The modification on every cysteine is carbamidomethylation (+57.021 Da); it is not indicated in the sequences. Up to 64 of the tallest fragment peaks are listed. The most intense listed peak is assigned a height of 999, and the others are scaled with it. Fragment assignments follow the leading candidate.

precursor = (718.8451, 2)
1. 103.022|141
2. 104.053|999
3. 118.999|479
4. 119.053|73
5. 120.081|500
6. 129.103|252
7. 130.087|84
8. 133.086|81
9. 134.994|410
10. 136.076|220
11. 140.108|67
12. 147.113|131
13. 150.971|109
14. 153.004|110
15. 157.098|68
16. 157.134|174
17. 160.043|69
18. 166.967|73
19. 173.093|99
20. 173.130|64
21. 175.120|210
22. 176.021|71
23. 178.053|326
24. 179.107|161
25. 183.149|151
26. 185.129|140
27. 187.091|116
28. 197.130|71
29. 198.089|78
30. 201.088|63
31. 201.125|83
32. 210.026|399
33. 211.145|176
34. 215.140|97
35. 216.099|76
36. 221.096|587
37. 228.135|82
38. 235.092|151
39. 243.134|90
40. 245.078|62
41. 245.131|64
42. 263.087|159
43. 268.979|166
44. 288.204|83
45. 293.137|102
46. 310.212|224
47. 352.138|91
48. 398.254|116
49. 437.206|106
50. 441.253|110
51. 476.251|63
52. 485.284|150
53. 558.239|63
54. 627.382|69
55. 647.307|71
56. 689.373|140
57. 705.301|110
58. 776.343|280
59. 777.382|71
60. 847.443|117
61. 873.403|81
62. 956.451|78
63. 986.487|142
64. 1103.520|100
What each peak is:
M immonium 104.053
F immonium 120.081
a2 157.134
b2 185.129
y2 221.096
int(PIV) 310.212
y3 352.138
int(PIVM) 441.253
b5 558.239
b7 776.343
b8 873.403
b9 986.487
Peptide candidates: {"ALEDEFAPIVMMA": 0.99}
Precursor error: +2.0 ppm
Backbone bonds with an ion: 7 of 12
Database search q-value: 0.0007
Protein match: RuvB-like protein 2 (RVB2, Q12464)

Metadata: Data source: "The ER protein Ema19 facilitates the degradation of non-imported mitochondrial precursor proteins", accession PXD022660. The study's record names Chlamydomonas reinhardtii and Saccharomyces cerevisiae. The enzyme used for digestion was trypsin. Instrument: Q Exactive HF. These are deconvoluted peaks, so an ion of higher charge, the precursor included, can appear at its 1+ m/z.